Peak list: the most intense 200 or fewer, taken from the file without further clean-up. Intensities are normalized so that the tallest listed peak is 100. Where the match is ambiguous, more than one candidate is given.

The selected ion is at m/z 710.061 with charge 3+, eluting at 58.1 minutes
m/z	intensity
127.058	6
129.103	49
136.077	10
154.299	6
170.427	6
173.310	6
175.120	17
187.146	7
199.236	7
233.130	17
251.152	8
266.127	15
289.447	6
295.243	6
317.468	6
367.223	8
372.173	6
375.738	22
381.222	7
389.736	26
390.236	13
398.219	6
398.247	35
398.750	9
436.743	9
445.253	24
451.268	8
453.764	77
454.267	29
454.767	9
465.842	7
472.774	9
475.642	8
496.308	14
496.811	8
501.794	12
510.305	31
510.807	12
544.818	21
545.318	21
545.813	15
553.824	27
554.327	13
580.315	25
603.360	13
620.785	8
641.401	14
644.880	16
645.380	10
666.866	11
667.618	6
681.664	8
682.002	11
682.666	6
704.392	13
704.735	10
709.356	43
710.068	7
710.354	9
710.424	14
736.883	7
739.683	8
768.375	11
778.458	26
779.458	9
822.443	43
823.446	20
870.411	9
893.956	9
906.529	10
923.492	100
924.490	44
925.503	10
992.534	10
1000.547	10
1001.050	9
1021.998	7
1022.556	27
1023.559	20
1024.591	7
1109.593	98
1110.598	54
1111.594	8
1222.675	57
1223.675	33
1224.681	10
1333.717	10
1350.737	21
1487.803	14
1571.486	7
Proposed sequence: KGKDVIHQLSVTLEELYR
ID confidence: 99%
PTMs: none
Calculated monoisotopic mass: 2127.1688 Da
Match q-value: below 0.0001
Protein's organism: Trichoplusia ni
Precursor neutral mass: 2127.161 Da
Explained peaks:
- 175.120: y1 +R
- 451.268: y3 +LY
- 580.315: y4 +E
- 822.443: y6 +LE
- 923.492: y7 +T
- 1022.556: y8 +V
- 1109.593: y9 +S
- 1222.675: y10 +L
- 1350.737: y11 +Q
- 1487.803: y12 +H
- 1000.547: y17^2+
- 641.401: b6
- 778.458: b7 +H
- 389.736: b7^2+
- 906.529: b8 +Q
- 453.764: b8^2+
- 510.305: b9^2+ +L
- 553.824: b10^2+ +S
- 603.360: b11^2+ +V
- 1333.717: y11-NH3
- 666.866: y11-H2O^2+
- 381.222: b7-NH3^2+
- 445.253: b8-NH3^2+
- 501.794: b9-NH3^2+
- 544.818: b10-H2O^2+
- 644.880: b12-H2O^2+
- 704.392: precursor-NH3^3+
- 710.068: precursor^3+
- 251.152: internal IH
- 266.127: internal HQ
- 136.077: immonium Y
- 390.236: b7^2+ isotope
- 454.267: b8^2+ isotope
- 454.767: b8^2+ 2nd isotope
- 510.807: b9^2+ isotope
- 545.318: b10-H2O^2+ isotope
- 554.327: b10^2+ isotope
- 645.380: b12-H2O^2+ isotope
- 779.458: b7 isotope
- 823.446: y6 isotope
- 924.490: y7 isotope
- 1001.050: y17^2+ isotope
- 1023.559: y8 isotope
- 1110.598: y9 isotope
- 1111.594: y9 2nd isotope
- 1223.675: y10 isotope
- 1224.681: y10 2nd isotope

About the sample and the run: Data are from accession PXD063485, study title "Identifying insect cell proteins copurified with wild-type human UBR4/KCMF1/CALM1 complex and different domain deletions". Species: Trichoplusia ni. The sample: strain: High Five cells; material: purified recombinant human UBR4/KCMF1/CALM1 complex with copurified insect proteins; extract: HisTrap affinity and size-exclusion purification. Digestion of the proteins employed trypsin. Measured on Orbitrap Exploris 480 (HCD).